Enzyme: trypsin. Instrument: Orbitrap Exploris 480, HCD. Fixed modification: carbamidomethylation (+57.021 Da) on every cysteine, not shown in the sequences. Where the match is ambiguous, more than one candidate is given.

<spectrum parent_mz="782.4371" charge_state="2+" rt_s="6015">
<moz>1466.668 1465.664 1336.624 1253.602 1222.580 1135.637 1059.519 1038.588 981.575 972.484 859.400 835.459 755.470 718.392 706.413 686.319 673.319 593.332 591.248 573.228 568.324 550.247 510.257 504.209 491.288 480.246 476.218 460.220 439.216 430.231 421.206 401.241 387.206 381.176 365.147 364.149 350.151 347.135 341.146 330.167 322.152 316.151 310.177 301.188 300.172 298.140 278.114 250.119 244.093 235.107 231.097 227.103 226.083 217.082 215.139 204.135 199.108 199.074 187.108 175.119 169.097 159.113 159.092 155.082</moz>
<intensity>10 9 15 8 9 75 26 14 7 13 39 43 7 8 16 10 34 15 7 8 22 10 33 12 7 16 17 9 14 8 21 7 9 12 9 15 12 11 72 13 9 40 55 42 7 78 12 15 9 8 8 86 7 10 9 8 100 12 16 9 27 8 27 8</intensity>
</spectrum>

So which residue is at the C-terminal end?
K = lysine.

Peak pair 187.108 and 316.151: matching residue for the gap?
gap=129.043; residue=glutamate (E); residue mass=129.043

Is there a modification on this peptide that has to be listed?
No, nothing to report.

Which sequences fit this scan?
VSELPGPEVLLEPGK - 99%

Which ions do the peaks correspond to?
204.14 [y2 +GK], 301.19 [y3 +P], 430.23 [y4 +E], 755.47 [y7 +VLL], 491.29 [y9^2 +PE], 1038.59 [y10 +G], 1135.64 [y11 +P], 568.32 [y11^2], 187.11 [b2 +VS], 316.15 [b3 +E], 169.10 [b2-H2O], 298.14 [b3-H2O], 159.11 [a2], 330.17 [int(SEL)], 381.18 [int(PGPE)], 480.25 [int(PGPEV)], 593.33 [int(PGPEVL)]

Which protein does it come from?
Phospholipase A-2-activating protein (A0A8R1WKP8), residues 333 to 347.

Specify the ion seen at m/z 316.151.
Peak at m/z 316.151, assigned b3: the first 3 residues (VSE), charge 1+.